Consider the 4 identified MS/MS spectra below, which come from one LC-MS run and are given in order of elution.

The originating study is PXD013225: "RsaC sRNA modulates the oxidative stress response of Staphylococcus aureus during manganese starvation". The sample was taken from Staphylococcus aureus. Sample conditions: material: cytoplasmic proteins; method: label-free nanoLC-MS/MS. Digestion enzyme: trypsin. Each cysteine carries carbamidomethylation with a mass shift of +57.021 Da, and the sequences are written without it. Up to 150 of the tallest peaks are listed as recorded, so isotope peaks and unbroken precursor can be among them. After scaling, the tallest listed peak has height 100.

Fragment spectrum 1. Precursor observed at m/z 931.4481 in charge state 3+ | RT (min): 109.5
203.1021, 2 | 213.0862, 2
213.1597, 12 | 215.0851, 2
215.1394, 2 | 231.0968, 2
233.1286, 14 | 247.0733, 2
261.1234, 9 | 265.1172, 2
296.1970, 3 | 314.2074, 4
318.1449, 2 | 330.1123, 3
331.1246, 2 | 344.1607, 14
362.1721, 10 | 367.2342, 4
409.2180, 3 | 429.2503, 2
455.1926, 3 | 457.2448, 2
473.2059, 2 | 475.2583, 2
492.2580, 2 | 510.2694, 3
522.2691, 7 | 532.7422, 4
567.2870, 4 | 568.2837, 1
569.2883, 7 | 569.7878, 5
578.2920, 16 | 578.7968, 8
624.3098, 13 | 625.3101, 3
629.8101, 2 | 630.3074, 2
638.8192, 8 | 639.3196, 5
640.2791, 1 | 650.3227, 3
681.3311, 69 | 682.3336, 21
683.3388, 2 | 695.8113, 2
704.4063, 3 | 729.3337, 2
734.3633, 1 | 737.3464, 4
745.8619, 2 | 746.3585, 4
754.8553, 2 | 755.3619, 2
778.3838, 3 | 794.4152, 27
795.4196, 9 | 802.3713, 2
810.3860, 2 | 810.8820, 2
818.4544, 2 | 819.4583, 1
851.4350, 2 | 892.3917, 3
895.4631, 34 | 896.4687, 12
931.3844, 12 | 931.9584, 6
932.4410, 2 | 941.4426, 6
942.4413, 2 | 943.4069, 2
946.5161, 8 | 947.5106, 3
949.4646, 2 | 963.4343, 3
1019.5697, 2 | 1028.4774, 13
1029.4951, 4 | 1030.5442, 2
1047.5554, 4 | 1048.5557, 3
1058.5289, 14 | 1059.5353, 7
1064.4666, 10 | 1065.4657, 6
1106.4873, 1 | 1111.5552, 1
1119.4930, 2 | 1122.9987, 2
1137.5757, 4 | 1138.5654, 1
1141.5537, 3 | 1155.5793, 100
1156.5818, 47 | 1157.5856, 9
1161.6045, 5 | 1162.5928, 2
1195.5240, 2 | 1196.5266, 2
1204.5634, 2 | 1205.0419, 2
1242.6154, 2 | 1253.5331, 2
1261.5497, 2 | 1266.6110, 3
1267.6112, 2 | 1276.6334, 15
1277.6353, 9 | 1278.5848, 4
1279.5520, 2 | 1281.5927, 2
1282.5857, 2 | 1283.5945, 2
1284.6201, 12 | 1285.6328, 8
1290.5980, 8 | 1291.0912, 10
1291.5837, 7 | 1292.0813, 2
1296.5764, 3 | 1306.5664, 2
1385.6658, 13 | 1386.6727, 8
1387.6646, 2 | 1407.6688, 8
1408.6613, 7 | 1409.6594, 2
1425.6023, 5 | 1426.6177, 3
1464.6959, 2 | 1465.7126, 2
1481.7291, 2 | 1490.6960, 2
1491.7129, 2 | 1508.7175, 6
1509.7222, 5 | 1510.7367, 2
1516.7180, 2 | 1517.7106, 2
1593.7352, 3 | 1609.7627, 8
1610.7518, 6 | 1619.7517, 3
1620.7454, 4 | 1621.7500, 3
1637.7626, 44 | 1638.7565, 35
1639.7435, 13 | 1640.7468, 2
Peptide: LVTAYRNQTNDMTEPYTIGGGTYAR
Est. probability: 0.99
Error: -0.4 ppm | Intensity explained: 80% | From protein: Putative dipeptidase SAV1751 (SAV1751, Q7A2R1) | Protein positions: 396-420 | Observed mass: 2791.322 Da
Peak assignments: 1155.5793 [y11], 681.3311 [y7], 1156.5818 [y11 M+1], 1637.7626 [b14], 1638.7565 [b14 M+1], 895.4631 [y9], 794.4152 [y8], 682.3336 [y7 M+1], 578.2920 [y11 2+], 1276.6334 [b11], 233.1286 [internal-PY-CO], 1058.5289 [y10], 344.1607 [internal-PYT-H2O], 624.3098 [y6], 1385.6658 [y13], 896.4687 [y9 M+1], 1284.6201 [y12], 213.1597 [b2], 1291.0912 [y23 2+ M+1], 362.1721 [internal-PYT], 795.4196 [y8 M+1], 1157.5856 [y11 M+2], 1277.6353 [b11 M+1], 261.1234 [internal-PY], 1386.6727 [y13 M+1], 1290.5980 [y23 2+], 638.8192 [b11 2+], 1609.7627 [a14], 946.5161 [b8], 1407.6688 [b12], 1285.6328 [y12 M+1], 578.7968 [y11 2+ M+1], 1291.5837 [y23 2+ M+2], 1059.5353 [y10 M+1], 569.2883 [y11-H2O 2+], 1408.6613 [b12 M+1], 1508.7175 [b13], 1509.7222 [b13 M+1], 1161.6045 [b10], 569.7878 [y11-H2O 2+ M+1], 639.3196 [b11 2+ M+1], 1137.5757 [y11-H2O], 1047.5554 [b9], 314.2074 [b3], 746.3585 [b13-NH3 2+], 367.2342 [b4-H2O], 1620.7454 [b14-NH3], 567.2870 [y5], 625.3101 [y6 M+1], 1621.7500 [b14-NH3 M+1], 704.4063 [b6], 1048.5557 [b9 M+1], 1619.7517 [b14-H2O], 510.2694 [y4], 1266.6110 [y12-H2O], 409.2180 [y3], 296.1970 [b3-H2O], 630.3074 [b11-NH3 2+], 1292.0813 [y23 2+ M+3], 810.8820 [b14-H2O 2+ M+1], 1204.5634 [y21 2+], 810.3860 [b14-H2O 2+], 1510.7367 [b13 M+2], 231.0968 [internal-TE], 745.8619 [b13-H2O 2+], 1517.7106 [y14 M+1], 1516.7180 [y14], 331.1246 [internal-TND], 755.3619 [b13 2+ M+1], 1409.6594 [b12 M+2], 629.8101 [b11-H2O 2+], 215.1394 [internal-TI], 683.3388 [y7 M+2], 1490.6960 [b13-H2O], 1281.5927 [y23-H2O 2+], 247.0733 [internal-DM], 1019.5697 [a9], 203.1021 [internal-TE-CO], 1030.5442 [b9-NH3], 475.2583 [internal-PYTI], 818.4544 [b7], 1387.6646 [y13 M+2], 1267.6112 [y12-H2O M+1], 265.1172 [internal-YT], 492.2580 [y4-H2O], 754.8553 [b13 2+], 213.0862 [internal-TE-H2O], 819.4583 [b7 M+1]

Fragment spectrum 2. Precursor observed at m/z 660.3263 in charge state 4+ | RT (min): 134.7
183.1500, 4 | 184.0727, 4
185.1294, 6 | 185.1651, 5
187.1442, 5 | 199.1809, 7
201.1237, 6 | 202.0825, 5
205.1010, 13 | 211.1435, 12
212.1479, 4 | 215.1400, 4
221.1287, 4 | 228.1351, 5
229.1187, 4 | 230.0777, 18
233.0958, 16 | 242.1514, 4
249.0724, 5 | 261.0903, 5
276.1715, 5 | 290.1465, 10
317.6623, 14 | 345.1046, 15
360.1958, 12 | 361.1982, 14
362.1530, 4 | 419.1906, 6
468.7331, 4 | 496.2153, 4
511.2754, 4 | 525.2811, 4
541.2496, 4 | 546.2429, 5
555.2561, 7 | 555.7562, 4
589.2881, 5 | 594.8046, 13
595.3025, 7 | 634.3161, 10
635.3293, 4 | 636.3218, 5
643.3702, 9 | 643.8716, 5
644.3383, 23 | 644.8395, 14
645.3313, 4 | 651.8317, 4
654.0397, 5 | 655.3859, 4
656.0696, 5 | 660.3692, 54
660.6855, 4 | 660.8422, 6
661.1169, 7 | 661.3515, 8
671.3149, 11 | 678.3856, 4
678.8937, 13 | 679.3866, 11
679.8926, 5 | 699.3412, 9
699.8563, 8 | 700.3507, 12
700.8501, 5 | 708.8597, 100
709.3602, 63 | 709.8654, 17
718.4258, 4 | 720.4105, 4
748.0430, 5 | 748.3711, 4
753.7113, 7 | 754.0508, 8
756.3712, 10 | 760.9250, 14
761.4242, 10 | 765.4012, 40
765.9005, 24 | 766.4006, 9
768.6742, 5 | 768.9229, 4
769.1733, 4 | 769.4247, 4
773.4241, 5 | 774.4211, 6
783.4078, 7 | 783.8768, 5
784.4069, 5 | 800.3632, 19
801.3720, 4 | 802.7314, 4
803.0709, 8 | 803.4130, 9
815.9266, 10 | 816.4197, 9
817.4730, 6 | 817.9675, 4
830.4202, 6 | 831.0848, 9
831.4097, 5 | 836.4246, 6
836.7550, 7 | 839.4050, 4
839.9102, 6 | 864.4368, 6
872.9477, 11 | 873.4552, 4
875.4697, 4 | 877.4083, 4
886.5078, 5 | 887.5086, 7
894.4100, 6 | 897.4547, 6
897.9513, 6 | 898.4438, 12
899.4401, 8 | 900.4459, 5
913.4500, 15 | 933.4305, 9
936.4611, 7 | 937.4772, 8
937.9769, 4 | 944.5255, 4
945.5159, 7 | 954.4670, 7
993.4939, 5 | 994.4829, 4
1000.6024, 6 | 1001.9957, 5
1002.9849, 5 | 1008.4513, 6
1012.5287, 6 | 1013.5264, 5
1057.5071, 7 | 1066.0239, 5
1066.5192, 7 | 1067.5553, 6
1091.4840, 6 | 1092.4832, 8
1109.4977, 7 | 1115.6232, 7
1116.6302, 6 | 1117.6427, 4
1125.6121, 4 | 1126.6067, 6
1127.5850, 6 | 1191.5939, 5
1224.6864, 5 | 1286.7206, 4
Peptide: MTFKQEENTIEVVRPSDSKEDR
Est. probability: 0.99
Error: +2.1 ppm | Intensity explained: 49% | From protein: Large ribosomal subunit protein uL6 (rplF, Q99S36) | Protein positions: 41-62 | Observed mass: 2637.276 Da
Peak assignments: 708.8597 [y12 2+], 709.3602 [y12 2+ M+1], 765.4012 [y13 2+], 765.9005 [y13 2+ M+1], 644.3383 [y11 2+], 709.8654 [y12 2+ M+2], 233.0958 [b2], 644.8395 [y11 2+ M+1], 317.6623 [y5 2+], 205.1010 [a2], 594.8046 [y10 2+], 700.3507 [y12-NH3 2+], 872.9477 [y15 2+], 815.9266 [y14 2+], 634.3161 [y5], 290.1465 [y2], 933.4305 [y8], 766.4006 [y13 2+ M+2], 699.8563 [y12-H2O 2+], 937.4772 [y16 2+], 754.0508 [y19 3+ M+1], 1092.4832 [b9-NH3], 803.0709 [y20 3+ M+1], 555.2561 [b9 2+], 836.7550 [y21 3+ M+1], 1109.4977 [b9], 753.7113 [y19 3+], 595.3025 [y10 2+ M+1], 1066.5192 [y18 2+ M+1], 1057.5071 [y18-NH3 2+], 864.4368 [y15-NH3 2+], 1008.4513 [b8], 894.4100 [b7], 419.1906 [y3], 201.1237 [internal-EV-CO], 836.4246 [y21 3+], 1091.4840 [b9-H2O], 1001.9957 [y17 2+], 656.0696 [p-NH3 4+], 700.8501 [y12-NH3 2+ M+1], 187.1442 [internal-TI-CO], 546.2429 [b9-H2O 2+], 1002.9849 [b17 2+], 636.3218 [b5], 276.1715 [internal-FK], 1066.0239 [y18 2+], 873.4552 [y15 2+ M+1], 937.9769 [y16 2+ M+1], 994.4829 [b17-NH3 2+], 215.1400 [internal-TI], 802.7314 [y20 3+], 496.2153 [b8-NH3 2+], 635.3293 [y11-H2O 2+], 555.7562 [b9 2+ M+1], 362.1530 [b3-H2O], 229.1187 [internal-EV]

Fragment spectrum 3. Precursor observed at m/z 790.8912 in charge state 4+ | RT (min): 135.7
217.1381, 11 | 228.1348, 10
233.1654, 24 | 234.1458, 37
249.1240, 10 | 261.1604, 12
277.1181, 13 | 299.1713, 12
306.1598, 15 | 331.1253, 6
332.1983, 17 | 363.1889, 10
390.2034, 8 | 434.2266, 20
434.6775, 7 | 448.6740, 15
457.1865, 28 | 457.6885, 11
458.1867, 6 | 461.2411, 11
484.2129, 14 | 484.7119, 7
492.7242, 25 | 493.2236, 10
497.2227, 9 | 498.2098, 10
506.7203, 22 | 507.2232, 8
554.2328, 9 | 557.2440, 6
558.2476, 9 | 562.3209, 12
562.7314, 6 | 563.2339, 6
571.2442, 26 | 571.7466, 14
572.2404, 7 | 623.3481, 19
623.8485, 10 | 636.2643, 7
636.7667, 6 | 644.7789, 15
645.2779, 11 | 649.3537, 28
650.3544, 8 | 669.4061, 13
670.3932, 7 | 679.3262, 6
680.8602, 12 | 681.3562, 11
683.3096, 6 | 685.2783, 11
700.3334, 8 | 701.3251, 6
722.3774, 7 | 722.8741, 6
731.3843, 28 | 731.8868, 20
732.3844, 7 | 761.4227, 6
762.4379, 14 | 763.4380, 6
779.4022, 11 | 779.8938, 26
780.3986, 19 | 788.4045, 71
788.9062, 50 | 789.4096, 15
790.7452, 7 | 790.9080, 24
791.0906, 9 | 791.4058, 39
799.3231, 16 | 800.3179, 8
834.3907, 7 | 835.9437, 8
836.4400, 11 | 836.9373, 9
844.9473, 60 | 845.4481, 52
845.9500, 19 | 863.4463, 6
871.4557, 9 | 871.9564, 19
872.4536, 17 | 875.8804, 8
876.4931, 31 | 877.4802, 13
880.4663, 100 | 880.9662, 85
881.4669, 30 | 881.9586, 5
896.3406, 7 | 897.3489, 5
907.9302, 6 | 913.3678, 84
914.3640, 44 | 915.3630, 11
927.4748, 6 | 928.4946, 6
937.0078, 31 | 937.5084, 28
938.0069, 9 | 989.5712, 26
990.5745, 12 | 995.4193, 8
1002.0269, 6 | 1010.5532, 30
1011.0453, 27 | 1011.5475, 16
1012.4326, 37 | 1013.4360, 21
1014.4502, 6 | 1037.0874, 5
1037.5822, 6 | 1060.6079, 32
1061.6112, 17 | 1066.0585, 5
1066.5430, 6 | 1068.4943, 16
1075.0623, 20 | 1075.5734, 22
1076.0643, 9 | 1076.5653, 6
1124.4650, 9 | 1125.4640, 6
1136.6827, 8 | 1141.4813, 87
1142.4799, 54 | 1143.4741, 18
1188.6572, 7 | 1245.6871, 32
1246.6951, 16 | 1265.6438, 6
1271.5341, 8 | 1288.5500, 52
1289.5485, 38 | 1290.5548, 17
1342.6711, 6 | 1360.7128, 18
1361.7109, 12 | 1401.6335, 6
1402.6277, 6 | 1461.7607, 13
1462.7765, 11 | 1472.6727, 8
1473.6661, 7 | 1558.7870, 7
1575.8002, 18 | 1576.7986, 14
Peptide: MIDHGMNNVEFIAINTDGQALNLSKAESK
Est. probability: 0.99
Error: +0.9 ppm | Intensity explained: 83% | Observed mass: 3159.536 Da
Peak assignments: 880.4663 [y17 2+], 1141.4813 [b10], 880.9662 [y17 2+ M+1], 913.3678 [b8], 788.4045 [y15 2+], 844.9473 [y16 2+], 1142.4799 [b10 M+1], 845.4481 [y16 2+ M+1], 1288.5500 [b11], 788.9062 [y15 2+ M+1], 914.3640 [b8 M+1], 1289.5485 [b11 M+1], 234.1458 [y2], 1012.4326 [b9], 1060.6079 [y10], 1245.6871 [y12], 937.0078 [y18 2+], 881.4669 [y17 2+ M+2], 1010.5532 [y19 2+], 649.3537 [y6], 731.3843 [y14 2+], 937.5084 [y18 2+ M+1], 457.1865 [b8 2+], 571.2442 [b10 2+], 989.5712 [y9], 779.8938 [y15-NH3 2+], 233.1654 [internal-FI-CO], 506.7203 [b9 2+], 1075.5734 [y20 2+ M+1], 1013.4360 [b9 M+1], 434.2266 [y4], 1075.0623 [y20 2+], 731.8868 [y14 2+ M+1], 845.9500 [y16 2+ M+2], 871.9564 [y17-NH3 2+], 623.3481 [y12 2+], 780.3986 [y15-NH3 2+ M+1], 1360.7128 [y13], 1575.8002 [y15], 1143.4741 [b10 M+2], 332.1983 [internal-FIA], 872.4536 [y17-NH3 2+ M+1], 1061.6112 [y10 M+1], 1290.5548 [b11 M+2], 1246.6951 [y12 M+1], 799.3231 [b7], 644.7789 [b11 2+], 789.4096 [y15 2+ M+2], 448.6740 [b8-NH3 2+], 1576.7986 [y15 M+1], 571.7466 [b10 2+ M+1], 762.4379 [y7], 277.1181 [internal-EF], 1461.7607 [y14], 562.3209 [y5], 261.1604 [internal-FI], 680.8602 [y13 2+], 990.5745 [y9 M+1], 299.1713 [internal-AIN], 1361.7109 [y13 M+1], 461.2411 [internal-EFIA], 685.2783 [b6], 836.4400 [y16-NH3 2+], 915.3630 [b8 M+2], 645.2779 [b11 2+ M+1], 457.6885 [b8 2+ M+1], 1462.7765 [y14 M+1], 681.3562 [y13 2+ M+1], 217.1381 [a2], 779.4022 [y15-H2O 2+], 228.1348 [internal-IN], 623.8485 [y12 2+ M+1], 498.2098 [b9-NH3 2+], 249.1240 [internal-EF-CO], 363.1889 [y3], 1124.4650 [b10-NH3], 938.0069 [y18 2+ M+2], 836.9373 [y16-NH3 2+ M+1], 871.4557 [y17-H2O 2+], 497.2227 [b4], 507.2232 [b9 2+ M+1], 390.2034 [internal-EFI], 995.4193 [b9-NH3], 1472.6727 [b13], 835.9437 [y16-H2O 2+], 650.3544 [y6 M+1], 1271.5341 [b11-NH3], 636.2643 [b11-NH3 2+], 722.3774 [y14-H2O 2+], 1188.6572 [y11], 1558.7870 [y15-NH3], 732.3844 [y14 2+ M+2], 896.3406 [b8-NH3], 1473.6661 [b13 M+1], 562.7314 [b10-NH3 2+], 928.4946 [y18-NH3 2+], 1401.6335 [b12], 331.1253 [internal-NTD], 1002.0269 [y19-NH3 2+], 701.3251 [b12 2+], 563.2339 [b10-NH3 2+ M+1], 1125.4640 [b10-NH3 M+1], 1402.6277 [b12 M+1], 1066.5430 [y20-NH3 2+], 722.8741 [y14-H2O 2+ M+1], 763.4380 [y7 M+1], 636.7667 [b11-NH3 2+ M+1], 458.1867 [b8 2+ M+2], 1066.0585 [y20-H2O 2+], 897.3489 [b8-NH3 M+1]

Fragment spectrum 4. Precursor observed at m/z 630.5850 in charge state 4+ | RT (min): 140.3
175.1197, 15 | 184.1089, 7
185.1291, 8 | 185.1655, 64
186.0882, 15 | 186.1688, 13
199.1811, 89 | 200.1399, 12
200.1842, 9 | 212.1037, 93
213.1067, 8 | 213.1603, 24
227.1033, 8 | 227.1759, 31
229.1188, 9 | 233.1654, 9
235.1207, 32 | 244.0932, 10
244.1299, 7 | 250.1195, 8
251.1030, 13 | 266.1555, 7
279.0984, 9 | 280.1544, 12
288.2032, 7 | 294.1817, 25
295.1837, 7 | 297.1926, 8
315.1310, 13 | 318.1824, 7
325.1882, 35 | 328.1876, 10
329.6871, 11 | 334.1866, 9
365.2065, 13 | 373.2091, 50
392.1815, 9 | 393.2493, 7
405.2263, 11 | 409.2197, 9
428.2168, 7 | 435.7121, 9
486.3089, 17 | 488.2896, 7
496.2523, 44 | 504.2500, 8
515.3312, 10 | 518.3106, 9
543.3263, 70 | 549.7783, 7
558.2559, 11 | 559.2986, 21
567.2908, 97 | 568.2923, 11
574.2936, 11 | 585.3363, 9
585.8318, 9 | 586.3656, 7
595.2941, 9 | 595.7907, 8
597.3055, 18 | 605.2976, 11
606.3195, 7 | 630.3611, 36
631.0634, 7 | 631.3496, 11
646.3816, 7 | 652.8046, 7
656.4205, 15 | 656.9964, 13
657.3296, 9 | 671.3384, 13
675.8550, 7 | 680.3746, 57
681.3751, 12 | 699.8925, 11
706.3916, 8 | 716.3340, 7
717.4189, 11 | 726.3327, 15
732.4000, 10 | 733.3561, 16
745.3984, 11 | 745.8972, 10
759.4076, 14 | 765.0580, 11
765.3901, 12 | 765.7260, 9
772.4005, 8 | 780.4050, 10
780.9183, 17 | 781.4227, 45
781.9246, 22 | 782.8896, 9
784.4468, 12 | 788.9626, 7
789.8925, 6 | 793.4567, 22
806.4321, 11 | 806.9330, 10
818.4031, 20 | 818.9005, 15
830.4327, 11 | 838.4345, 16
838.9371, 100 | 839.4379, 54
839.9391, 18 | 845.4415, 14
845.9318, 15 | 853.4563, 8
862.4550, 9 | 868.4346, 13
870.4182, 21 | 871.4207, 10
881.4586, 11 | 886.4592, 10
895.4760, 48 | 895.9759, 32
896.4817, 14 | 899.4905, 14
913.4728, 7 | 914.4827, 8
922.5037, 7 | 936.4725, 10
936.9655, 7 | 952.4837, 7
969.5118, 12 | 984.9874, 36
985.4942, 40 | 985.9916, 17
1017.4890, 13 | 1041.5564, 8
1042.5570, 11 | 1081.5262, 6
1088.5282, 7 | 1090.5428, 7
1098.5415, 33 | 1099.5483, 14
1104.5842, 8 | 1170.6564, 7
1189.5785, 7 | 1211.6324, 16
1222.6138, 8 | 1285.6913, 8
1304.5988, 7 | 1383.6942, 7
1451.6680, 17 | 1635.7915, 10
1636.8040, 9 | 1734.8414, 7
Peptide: LLPNIPHVAIFDTAFHQTMPEK
Est. probability: 0.99
Error: +2.6 ppm | Intensity explained: 28% | From protein: Acetate kinase (ackA, Q931P6) | Protein positions: 136-157 | Observed mass: 2518.311 Da
Peak assignments: 199.1811 [a2], 373.2091 [y3], 985.4942 [y17 2+ M+1], 984.9874 [y17 2+], 325.1882 [internal-LPN], 1098.5415 [y19 2+], 227.1759 [b2], 870.4182 [y7], 559.2986 [internal-PNIPH], 818.4031 [y14 2+], 985.9916 [y17 2+ M+2], 1451.6680 [y12], 733.3561 [y6], 726.3327 [y12 2+], 818.9005 [y14 2+ M+1], 656.9964 [y17 3+], 1017.4890 [y8], 765.3901 [y20 3+ M+1], 405.2263 [internal-PHVA], 765.0580 [y20 3+], 605.2976 [y5], 871.4207 [y7 M+1], 1635.7915 [y14], 936.4725 [y16 2+], 595.2941 [y10 2+], 657.3296 [y17 3+ M+1], 782.8896 [y13 2+], 518.3106 [internal-PHVAI], 200.1842 [a2 M+1], 1636.8040 [y14 M+1], 435.7121 [y7 2+], 765.7260 [y20 3+ M+2], 334.1866 [internal-PHV], 504.2500 [y4], 595.7907 [y10 2+ M+1], 1304.5988 [y11], 1189.5785 [y10], 1734.8414 [y15], 1088.5282 [y9], 549.7783 [y19 4+], 652.8046 [y11 2+], 716.3340 [y6-NH3]